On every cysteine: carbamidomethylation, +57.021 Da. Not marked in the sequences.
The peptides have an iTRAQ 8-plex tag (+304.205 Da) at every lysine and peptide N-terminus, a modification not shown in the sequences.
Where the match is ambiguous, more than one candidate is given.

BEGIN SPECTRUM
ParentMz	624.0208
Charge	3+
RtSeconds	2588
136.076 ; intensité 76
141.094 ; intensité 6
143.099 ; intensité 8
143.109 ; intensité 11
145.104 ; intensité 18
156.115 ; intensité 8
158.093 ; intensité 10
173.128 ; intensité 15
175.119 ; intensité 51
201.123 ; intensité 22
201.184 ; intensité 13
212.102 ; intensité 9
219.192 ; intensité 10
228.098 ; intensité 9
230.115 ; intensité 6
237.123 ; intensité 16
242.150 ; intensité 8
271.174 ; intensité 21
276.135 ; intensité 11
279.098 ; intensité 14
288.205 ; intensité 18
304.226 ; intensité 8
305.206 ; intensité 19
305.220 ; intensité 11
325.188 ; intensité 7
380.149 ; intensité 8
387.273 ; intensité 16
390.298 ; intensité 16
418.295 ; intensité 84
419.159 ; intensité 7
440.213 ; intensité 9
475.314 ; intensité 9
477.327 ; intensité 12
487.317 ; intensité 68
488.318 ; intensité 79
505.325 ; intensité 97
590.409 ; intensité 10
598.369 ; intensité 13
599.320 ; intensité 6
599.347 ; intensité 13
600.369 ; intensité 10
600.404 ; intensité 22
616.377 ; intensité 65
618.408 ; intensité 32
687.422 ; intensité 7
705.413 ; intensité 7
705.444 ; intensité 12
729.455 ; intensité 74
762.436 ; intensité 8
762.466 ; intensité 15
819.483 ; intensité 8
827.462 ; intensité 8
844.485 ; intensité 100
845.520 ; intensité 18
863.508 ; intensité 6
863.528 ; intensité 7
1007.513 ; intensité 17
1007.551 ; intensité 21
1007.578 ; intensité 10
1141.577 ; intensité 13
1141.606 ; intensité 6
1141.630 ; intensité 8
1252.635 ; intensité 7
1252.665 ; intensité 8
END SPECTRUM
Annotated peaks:
m/z 844.485: y7
m/z 505.325: b2
m/z 418.295: b1
m/z 488.318: y4
m/z 136.076: imm(Y)
m/z 729.455: y6
m/z 487.317: b2-H2O
m/z 616.377: y5
m/z 175.119: y1
m/z 618.408: b3
m/z 201.123: SI internal
m/z 600.404: b3-H2O
m/z 271.174: y2-NH3
m/z 1007.551: y8
m/z 845.520: b6-H2O
m/z 288.205: y2
m/z 387.273: y3
m/z 390.298: a1
m/z 762.466: b5
m/z 173.128: SI-CO internal
m/z 279.098: YD internal
m/z 599.347: y5-NH3
m/z 598.369: y5-H2O
m/z 705.444: b4
m/z 477.327: a2
m/z 158.093: y1-NH3
m/z 590.409: a3
m/z 212.102: QT-H2O internal
m/z 827.462: y7-NH3
m/z 1252.665: y11
m/z 242.150: LQ internal
m/z 687.422: b4-H2O
m/z 1141.606: b8
m/z 230.115: QT internal
m/z 863.508: b6
Top hit: LSISGTYDLQTVLR
Confidence in the match: very high, 99%
Intensity explained: 78%; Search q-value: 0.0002; Protein: Serpin domain-containing protein (SERPINA4, A0ABI7Y024); Position in protein: 382-395; Neutral mass: 1869.041 Da

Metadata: The sample originates from Felis catus. The sample: time: 7 days post-infection. Digestion protease: trypsin. Spectrometer: TripleTOF 5600.